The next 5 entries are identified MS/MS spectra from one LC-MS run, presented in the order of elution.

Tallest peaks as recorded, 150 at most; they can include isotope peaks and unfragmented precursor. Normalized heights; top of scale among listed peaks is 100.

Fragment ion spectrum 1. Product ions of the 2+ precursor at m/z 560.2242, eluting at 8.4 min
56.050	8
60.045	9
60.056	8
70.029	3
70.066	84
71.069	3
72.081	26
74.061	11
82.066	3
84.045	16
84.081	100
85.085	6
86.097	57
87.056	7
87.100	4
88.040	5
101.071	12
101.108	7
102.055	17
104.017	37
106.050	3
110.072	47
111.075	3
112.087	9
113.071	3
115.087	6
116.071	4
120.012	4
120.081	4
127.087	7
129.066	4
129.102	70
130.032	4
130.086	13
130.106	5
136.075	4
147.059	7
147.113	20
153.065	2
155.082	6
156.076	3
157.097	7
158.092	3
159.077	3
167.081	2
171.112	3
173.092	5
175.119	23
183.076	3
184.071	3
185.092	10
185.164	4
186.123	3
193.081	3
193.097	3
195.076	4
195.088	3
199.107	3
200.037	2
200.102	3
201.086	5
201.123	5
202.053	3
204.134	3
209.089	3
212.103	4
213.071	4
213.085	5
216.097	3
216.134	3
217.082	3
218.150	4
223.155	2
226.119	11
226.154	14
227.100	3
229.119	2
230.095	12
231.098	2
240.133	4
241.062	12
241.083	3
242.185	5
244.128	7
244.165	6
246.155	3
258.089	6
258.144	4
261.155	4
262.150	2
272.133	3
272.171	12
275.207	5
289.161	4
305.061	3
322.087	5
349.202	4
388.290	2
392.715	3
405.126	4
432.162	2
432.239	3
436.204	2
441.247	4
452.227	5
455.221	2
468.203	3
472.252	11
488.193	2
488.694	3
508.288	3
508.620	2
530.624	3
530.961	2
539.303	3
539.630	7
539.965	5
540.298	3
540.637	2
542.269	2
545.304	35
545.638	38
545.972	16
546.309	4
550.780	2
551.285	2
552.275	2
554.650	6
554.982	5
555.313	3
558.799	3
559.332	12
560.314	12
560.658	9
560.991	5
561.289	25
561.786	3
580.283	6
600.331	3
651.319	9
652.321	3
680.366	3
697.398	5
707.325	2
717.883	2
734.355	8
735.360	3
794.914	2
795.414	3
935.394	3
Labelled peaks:
175.119  y1+ +R
289.161  y2+ +N
452.227  y3+ +Y
580.283  y4+ +Q
651.319  y5+ +A
322.087  b2+ +C(+71.04)M(+15.99)
158.092  y1-NH3+
272.133  y2-NH3+
734.355  y6-CH4SO+
258.089  b2-CH4SO+
405.126  b3-CH4SO+
147.059  a1+
84.045  imm Q-NH3
87.056  imm N
101.071  imm Q
112.087  imm R-NH3
136.075  imm Y
652.321  y5+ 13C
735.360  y6-CH4SO+ 13C
First choice: C(+71.04)M(+15.99)M(+15.99)AQYNR [probable]
Share of listed intensity explained: 11% | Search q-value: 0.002

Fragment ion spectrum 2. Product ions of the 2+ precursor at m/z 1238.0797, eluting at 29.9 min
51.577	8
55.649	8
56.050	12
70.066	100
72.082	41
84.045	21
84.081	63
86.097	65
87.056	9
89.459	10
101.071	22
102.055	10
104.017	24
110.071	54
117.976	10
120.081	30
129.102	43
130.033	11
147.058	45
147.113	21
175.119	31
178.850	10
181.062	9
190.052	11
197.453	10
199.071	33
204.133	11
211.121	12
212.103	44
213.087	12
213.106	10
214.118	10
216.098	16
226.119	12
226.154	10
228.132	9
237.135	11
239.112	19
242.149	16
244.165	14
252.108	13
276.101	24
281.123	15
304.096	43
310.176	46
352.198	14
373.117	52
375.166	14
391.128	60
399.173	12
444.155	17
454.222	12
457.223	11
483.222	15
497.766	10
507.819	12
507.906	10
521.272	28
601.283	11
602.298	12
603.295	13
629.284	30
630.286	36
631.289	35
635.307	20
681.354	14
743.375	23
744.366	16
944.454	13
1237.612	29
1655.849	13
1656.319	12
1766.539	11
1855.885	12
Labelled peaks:
147.113  y1+ +K
310.176  y2+ +Y
521.272  y4+ +PN
304.096  b2+ +C(+71.04)E
391.128  b3+ +S
129.102  y1-H2O+
373.117  b3-H2O+
444.155  b4-H2O+
147.058  a1+
276.101  a2+
226.119  int APG
375.166  int PNY
70.066  imm P
72.082  imm V
84.045  imm E-H2O
84.081  imm K-NH3
86.097  imm L/I
87.056  imm N
101.071  imm Q
102.055  imm E
First choice: C(+71.04)ESAPGC(+71.04)GVWQRPVIDNPNYK [probable]
Share of listed intensity explained: 45% | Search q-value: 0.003

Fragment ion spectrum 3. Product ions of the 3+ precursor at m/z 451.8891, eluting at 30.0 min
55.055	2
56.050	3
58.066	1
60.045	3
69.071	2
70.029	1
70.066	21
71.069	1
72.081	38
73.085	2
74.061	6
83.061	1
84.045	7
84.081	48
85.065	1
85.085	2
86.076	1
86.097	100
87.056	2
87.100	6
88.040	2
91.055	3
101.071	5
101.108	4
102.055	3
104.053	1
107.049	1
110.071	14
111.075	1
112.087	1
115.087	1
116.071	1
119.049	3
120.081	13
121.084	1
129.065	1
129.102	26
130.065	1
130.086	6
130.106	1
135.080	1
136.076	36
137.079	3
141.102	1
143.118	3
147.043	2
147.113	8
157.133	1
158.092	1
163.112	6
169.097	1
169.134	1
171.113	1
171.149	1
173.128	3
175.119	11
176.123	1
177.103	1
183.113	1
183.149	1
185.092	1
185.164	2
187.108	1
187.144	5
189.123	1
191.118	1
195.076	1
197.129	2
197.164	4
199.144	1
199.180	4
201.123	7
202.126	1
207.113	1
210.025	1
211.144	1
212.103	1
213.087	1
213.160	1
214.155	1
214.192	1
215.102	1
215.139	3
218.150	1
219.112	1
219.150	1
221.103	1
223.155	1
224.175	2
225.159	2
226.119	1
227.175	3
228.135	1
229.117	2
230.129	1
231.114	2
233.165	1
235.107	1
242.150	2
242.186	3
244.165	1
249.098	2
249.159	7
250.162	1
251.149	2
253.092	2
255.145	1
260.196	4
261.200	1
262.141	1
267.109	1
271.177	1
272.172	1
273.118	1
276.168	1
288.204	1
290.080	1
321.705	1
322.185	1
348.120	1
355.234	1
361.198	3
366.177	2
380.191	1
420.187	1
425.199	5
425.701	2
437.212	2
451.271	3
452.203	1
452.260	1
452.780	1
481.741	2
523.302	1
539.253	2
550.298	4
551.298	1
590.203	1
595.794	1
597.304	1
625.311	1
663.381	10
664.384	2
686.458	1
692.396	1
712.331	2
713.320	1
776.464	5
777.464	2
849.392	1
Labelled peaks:
147.113  y1+ +K
74.061  y1++
260.196  y2+ +L
597.304  y4+ +C(+71.04)Y
712.331  y5+ +D
849.392  y6+ +H
425.199  y6++
481.741  y7++ +L
539.253  y8++ +D
595.794  y9++ +L
129.102  y1-H2O+
130.086  y1-NH3+
249.159  a2+
366.177  int DLH
590.203  int HDC(+71.04)Y
84.081  imm K-NH3
86.097  imm L/I
88.040  imm D
101.108  imm K
110.071  imm H
136.076  imm Y
85.085  imm K-NH3 13C
87.100  imm L/I 13C
111.075  imm H 13C
130.106  y1-H2O+ 13C
137.079  imm Y 13C
250.162  a2+ 13C
261.200  y2+ 13C
425.701  y6++ 13C
First choice: YLDLHDC(+71.04)YLK [confident]
Share of listed intensity explained: 51% | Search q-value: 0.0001
Probably mixed in: KLLLFDR (2+), giving y1+ 175.119, b2+ 242.186, y3+ 437.212, y4+ 550.298, y5+ 663.381, y6+ 776.464

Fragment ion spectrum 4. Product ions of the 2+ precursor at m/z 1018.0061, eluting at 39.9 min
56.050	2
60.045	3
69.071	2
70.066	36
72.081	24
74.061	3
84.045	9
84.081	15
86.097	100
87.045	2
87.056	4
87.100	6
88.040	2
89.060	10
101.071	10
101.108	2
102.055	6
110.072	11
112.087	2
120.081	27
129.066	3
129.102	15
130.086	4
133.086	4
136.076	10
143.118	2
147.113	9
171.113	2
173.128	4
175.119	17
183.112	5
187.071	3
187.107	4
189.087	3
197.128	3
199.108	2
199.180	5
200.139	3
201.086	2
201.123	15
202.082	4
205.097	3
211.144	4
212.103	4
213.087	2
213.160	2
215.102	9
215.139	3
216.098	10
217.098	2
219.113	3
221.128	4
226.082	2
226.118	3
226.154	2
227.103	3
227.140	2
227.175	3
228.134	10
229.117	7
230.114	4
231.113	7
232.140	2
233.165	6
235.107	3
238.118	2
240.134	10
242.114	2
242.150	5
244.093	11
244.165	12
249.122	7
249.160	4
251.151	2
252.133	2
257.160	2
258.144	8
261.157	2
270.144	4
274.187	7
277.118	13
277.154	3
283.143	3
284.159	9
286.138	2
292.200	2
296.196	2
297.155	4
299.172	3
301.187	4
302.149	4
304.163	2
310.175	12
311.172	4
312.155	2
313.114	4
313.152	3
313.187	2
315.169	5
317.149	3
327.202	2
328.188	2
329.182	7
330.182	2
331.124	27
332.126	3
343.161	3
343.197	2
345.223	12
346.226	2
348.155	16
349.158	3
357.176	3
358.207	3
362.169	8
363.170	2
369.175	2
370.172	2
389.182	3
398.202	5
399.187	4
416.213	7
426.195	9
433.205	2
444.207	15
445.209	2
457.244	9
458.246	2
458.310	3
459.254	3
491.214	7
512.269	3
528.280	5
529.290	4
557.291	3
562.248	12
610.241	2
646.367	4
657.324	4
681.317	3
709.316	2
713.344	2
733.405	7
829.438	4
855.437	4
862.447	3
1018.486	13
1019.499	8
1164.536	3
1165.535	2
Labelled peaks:
175.119  y1+ +R
274.187  y2+ +V
345.223  y3+ +A
458.310  y4+ +L
646.367  y6+ +GM
733.405  y7+ +S
862.447  y8+ +E
1164.536  y10+ +C(+71.04)Q
201.123  b2+ +IS
258.144  b3+ +G
329.182  b4+ +A
444.207  b5+ +D
557.291  b6+ +I
257.160  y2-NH3+
183.112  b2-H2O+
240.134  b3-H2O+
311.172  b4-H2O+
426.195  b5-H2O+
173.128  a2+
301.187  a4+
416.213  a5+
216.098  int SGA
244.093  int GAD
331.124  int SGAD
343.161  int DIN
357.176  int GADI
389.182  int SGML
60.045  imm S
72.081  imm V
84.045  imm E-H2O
86.097  imm L/I
87.056  imm N
88.040  imm D
101.071  imm Q
102.055  imm E
112.087  imm R-NH3
87.100  imm L/I 13C
330.182  b4+ 13C
332.126  int SGAD 13C
346.226  y3+ 13C
445.209  b5+ 13C
1165.535  y10+ 13C
First choice: ISGADINSIC(+71.04)QESGMLAVR [confident]
Share of listed intensity explained: 41% | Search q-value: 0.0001

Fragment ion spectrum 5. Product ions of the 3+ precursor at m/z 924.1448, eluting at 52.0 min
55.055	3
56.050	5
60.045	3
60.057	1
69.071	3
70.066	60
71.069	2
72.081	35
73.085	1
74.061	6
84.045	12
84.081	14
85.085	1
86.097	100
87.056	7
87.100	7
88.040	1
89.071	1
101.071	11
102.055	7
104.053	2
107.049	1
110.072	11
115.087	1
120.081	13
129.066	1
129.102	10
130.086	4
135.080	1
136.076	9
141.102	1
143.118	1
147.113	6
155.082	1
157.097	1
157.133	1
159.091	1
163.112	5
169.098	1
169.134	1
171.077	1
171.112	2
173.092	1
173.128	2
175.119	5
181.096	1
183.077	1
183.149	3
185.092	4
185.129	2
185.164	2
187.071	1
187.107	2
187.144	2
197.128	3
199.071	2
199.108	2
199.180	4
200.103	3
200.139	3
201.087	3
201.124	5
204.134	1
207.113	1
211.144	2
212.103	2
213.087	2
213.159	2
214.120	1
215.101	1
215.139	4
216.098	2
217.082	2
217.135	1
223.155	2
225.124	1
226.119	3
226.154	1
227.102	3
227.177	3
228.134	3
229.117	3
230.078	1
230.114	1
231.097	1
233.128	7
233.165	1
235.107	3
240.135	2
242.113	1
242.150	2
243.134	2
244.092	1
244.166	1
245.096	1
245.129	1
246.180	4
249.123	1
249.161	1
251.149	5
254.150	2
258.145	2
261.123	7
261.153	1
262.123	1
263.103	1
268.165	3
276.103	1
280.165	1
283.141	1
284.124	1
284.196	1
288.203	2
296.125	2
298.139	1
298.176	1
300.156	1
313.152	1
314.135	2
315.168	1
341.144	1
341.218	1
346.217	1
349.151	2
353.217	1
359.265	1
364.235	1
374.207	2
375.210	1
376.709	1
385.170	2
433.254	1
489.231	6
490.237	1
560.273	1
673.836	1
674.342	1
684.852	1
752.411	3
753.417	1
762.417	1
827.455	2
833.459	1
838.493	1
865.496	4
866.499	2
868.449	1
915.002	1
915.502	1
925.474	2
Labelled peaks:
147.113  y1+ +K
74.061  y1++
246.180  y2+ +V
359.265  y3+ +L
762.417  y7+
833.459  y8+ +A
673.836  y13++
251.149  b2+ +HL
364.235  b3+ +L
752.411  b7+
376.709  b7++
865.496  b8+ +I
433.254  b8++
129.102  y1-H2O+
130.086  y1-NH3+
217.135  b4-H2O++
223.155  a2+
141.102  int AP-CO
143.118  int GI-CO
157.097  int PS-CO
157.133  int AL-CO
169.098  int AP
171.112  int GI
173.092  int EA-CO
173.128  int LS-CO
183.077  int EA-H2O
183.149  int IP-CO
185.092  int PS
185.129  int AL
185.164  int LV-CO
187.071  int DA
199.071  int SE-H2O
199.180  int LL-CO
201.087  int EA
201.124  int LS
211.144  int IP
213.159  int LV
217.082  int SE
227.177  int LL
229.117  int LD
233.128  int PY-CO
261.123  int PY
268.165  int GIP
284.124  int DAP
284.196  int ALV
296.125  int PSE-H2O
300.156  int LDA
314.135  int PSE
374.207  int IPY
385.170  int APSE
489.231  int PYLD
560.273  int PYLDA
60.045  imm S
70.066  imm P
72.081  imm V
84.045  imm E-H2O
84.081  imm K-NH3
86.097  imm L/I
88.040  imm D
102.055  imm E
104.053  imm M
110.072  imm H
136.076  imm Y
71.069  imm P 13C
73.085  imm V 13C
85.085  imm K-NH3 13C
87.100  imm L/I 13C
375.210  int IPY 13C
490.237  int PYLD 13C
674.342  y13++ 13C
753.417  b7+ 13C
866.499  b8+ 13C
First choice: HLLSLMGIPYLDAPSEAEASC(+71.04)AALVK [probable]
Share of listed intensity explained: 72% | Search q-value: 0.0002

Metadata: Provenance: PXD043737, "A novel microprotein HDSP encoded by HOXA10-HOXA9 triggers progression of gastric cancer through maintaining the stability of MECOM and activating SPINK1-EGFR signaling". The sample material stems from Homo sapiens. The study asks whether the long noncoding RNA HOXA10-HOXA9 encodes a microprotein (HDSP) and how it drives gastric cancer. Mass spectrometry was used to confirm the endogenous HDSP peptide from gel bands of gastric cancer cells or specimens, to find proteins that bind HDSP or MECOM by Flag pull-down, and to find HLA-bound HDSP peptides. Proteins were cut into peptides with trypsin. The mass spectrometer used was Q Exactive HF, with HCD as the fragmentation method.